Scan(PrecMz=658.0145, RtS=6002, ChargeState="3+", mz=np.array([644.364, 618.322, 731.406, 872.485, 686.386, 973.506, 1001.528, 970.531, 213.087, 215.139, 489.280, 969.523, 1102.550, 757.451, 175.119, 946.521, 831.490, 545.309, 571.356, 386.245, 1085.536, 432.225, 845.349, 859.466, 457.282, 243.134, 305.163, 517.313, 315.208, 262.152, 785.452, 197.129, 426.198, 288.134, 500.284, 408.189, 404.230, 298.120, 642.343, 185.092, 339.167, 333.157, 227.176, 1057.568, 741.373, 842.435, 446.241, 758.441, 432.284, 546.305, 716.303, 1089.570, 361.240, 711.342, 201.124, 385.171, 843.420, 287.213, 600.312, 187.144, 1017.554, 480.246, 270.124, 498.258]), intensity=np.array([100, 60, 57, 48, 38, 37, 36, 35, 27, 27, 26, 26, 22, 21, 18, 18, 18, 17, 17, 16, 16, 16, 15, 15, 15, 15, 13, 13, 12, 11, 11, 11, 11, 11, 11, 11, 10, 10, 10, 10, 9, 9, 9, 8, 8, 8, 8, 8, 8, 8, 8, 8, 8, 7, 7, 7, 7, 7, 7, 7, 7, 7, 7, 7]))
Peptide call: AGGFVLLEESPDIPDATLK
Certainty: 99%
Modified residues: none
Calculated monoisotopic mass: 1971.0201 Da
Peak identities:
305.16	a4
333.16	b4
385.17	internal PDAT
404.23	a5
432.23	b5
432.28	y4
498.26	internal PDATL
517.31	a6
545.31	b6
644.36	y6
757.45	y7
872.49	y8
969.52	y9
Probable second peptide in the scan: ELNSLTTLENQLEQVSR, charge 3, m/z 658.68; its peaks: y1 175.12, b2 243.13, y2 262.15, y4 489.28, y5 618.32, y6 731.41, y7 859.47, y8 973.51, y9 1102.55

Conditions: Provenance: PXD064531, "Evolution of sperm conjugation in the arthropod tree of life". Sample details: organism: Cuerna striata; material: spermatostyles (pooled from several males); extract: SDS-PAGE gel slice, in-gel tryptic digest; fraction: gel slice 2. Digest: trypsin. Run on Orbitrap Fusion Lumos.